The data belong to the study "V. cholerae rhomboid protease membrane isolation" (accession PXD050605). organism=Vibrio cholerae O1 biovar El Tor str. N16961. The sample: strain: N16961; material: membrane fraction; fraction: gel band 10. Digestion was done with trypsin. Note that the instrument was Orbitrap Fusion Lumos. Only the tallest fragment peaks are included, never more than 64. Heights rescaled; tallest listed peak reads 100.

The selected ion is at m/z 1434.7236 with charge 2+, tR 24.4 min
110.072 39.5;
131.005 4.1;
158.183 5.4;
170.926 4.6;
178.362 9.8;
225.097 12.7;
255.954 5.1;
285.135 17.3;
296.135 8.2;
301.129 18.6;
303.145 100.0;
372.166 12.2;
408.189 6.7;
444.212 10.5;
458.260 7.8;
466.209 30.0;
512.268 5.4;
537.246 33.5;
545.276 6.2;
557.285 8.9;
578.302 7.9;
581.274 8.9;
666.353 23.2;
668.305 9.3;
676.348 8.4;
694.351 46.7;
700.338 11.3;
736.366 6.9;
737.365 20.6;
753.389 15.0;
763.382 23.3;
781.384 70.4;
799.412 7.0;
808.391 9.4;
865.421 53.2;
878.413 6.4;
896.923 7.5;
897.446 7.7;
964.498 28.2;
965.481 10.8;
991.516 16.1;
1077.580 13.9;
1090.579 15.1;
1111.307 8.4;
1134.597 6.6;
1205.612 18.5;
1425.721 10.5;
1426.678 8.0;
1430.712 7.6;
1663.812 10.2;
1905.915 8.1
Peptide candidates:
- LGSDIAHSPIVDSANQWLVGATVAYHF: 99%
Chemical formula: C131H194N34O39; Mass error: +2.9 ppm; Bond coverage: 15 of 26; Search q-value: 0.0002; Taxon: Vibrio cholerae; Observed mass: 2867.433 Da; Order not fixed by the main ion series: L1-A6, P9-I10, S13-A14, N15-W17, T22-V23, H26-F27
Annotated peaks: y2 (303.15) | b8 (781.38) | y8 (865.42) | b7 (694.35) | imm H (110.07) | y4 (537.25) | y3 (466.21) | y9 (964.50) | b8-H2O (763.38) | a7 (666.35) | y6 (737.37) | int(YH) (301.13) | b12 (1205.61) | y2-H2O (285.14) | b10 (991.52) | b11 (1090.58) | y13++ (753.39) | y10 (1077.58) | int(HS) (225.10) | int(AYH) (372.17) | prec-H2O++ (1425.72) | y15 (1663.81) | y7 (808.39) | b6 (557.29) | b7-H2O (676.35) | int(AHS) (296.14) | int(PIVDS) (512.27)